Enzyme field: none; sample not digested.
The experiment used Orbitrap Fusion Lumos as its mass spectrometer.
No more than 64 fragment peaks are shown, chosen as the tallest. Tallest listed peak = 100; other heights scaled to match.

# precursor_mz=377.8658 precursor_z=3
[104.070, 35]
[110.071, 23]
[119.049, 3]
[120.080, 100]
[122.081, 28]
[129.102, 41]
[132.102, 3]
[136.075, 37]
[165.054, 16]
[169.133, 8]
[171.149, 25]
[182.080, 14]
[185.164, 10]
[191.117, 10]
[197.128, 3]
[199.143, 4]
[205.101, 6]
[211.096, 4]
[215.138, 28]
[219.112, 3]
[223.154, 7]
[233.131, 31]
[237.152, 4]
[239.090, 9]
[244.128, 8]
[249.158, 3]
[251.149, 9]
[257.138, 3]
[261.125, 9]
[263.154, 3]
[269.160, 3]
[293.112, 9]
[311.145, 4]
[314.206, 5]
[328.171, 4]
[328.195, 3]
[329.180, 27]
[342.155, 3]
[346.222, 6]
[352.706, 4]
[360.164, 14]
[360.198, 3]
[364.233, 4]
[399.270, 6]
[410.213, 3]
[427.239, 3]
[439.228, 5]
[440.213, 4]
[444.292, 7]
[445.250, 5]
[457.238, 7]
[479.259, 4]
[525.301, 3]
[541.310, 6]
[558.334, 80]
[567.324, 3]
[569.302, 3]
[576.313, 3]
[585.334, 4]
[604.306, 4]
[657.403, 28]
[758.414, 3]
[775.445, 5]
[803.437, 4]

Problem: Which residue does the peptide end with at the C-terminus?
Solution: Y, that is, tyrosine.

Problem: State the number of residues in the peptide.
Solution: The peptide has 9 residues.

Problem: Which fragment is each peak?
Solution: 182.080 = y1 | 457.238 = y7 2+ | 219.112 = b2 | 604.306 = b5 | 803.437 = b7 | 191.117 = a2 | 576.313 = a5 | 775.445 = a7 | 328.195 = internal-AKQ | 329.180 = internal-EKA | 120.080 = imm(F) | 136.075 = imm(Y)

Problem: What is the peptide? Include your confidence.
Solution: FAKQEKAFY
Est. probability: 0.95
Also possible: none

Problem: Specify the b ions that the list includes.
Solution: b2, b5 and b7.

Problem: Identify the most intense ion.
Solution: m/z 120.080 is assigned as imm(F), that is, the immonium ion of phenylalanine.

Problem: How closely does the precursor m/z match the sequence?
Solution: Error in ppm: -0.4 (calculated m/z 377.8660).